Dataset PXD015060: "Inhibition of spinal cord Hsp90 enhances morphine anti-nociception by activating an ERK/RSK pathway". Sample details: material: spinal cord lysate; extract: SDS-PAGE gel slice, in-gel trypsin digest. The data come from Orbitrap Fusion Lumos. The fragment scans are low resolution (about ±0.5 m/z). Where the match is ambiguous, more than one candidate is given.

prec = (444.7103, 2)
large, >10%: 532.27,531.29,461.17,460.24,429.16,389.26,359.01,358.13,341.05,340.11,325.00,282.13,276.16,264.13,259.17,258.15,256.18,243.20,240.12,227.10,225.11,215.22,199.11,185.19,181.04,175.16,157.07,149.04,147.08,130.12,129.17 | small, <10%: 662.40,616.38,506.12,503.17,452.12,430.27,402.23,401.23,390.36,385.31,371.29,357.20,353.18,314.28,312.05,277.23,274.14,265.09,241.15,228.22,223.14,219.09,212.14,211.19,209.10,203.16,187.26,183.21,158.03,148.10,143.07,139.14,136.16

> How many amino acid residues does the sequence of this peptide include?
8 residues in total.

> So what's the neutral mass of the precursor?
887.406 Da; that is (m/z − 1.00728) times 2.

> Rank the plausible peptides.
1. (-18.01)-EDMAALEK | 99%

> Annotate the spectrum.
[(358.13, "b3"), (147.08, "y1"), (276.16, "y2"), (129.17, "y1-H2O"), (460.24, "y4"), (531.29, "y5"), (389.26, "y3"), (429.16, "b4"), (340.11, "b3-H2O"), (532.27, "y5 M+1"), (461.17, "y4 M+1"), (199.11, "a2"), (227.10, "b2"), (390.36, "y3 M+1"), (662.40, "y6"), (430.27, "b4 M+1"), (209.10, "b2-H2O"), (371.29, "y3-H2O")]

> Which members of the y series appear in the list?
y1, y2, y3, y4, y5 and y6.

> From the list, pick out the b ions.
b2, b3 and b4.